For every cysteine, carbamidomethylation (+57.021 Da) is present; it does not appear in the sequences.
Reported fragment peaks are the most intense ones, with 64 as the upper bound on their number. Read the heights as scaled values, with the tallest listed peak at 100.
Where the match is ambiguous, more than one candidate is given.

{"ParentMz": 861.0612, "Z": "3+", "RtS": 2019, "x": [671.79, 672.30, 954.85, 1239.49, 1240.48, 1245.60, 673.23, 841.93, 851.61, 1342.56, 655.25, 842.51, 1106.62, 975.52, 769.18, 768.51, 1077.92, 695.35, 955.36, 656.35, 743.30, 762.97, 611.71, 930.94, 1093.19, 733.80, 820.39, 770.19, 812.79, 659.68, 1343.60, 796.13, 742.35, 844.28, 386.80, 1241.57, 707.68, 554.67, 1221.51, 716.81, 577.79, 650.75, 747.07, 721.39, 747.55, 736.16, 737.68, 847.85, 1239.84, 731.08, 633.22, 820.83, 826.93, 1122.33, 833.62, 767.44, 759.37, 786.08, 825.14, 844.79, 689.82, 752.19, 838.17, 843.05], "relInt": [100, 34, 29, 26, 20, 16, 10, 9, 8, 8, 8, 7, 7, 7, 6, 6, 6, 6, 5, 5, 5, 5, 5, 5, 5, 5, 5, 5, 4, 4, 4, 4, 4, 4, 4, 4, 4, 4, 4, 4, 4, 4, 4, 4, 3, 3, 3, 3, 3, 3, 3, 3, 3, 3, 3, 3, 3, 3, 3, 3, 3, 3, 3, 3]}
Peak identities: 721.39 y7 | 1245.60 y13 | 1342.56 y14 | 671.79 y14 2+ | 820.39 y17 2+ | 954.85 y20 2+ | 1239.49 b14 | 851.61 b19 2+ | 655.25 b8-H2O | 1343.60 y14 isotope
Best hit: PGTSTAGTPDGPEAPPGPDASPDASFGK
Assignment confidence: 0.90
PTMs: none
Calculated mass: 2580.1616 Da
Mass error: +0.1 ppm
Explained intensity: 42%
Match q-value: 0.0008
Neutral mass: 2580.162 Da
Stretches of unproven order: P1-T8, P9-G11, P12-A14, P16-D19, A20-S21, P22-K28

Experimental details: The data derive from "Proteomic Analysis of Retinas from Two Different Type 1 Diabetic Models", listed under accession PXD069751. organism=Mus musculus. Recorded for this sample: material: retina. Proteins were cut into peptides with trypsin. Peptides were fragmented with CID and the spectra were recorded on Orbitrap Eclipse. Fragment masses are of low resolution, good to about 0.5 m/z.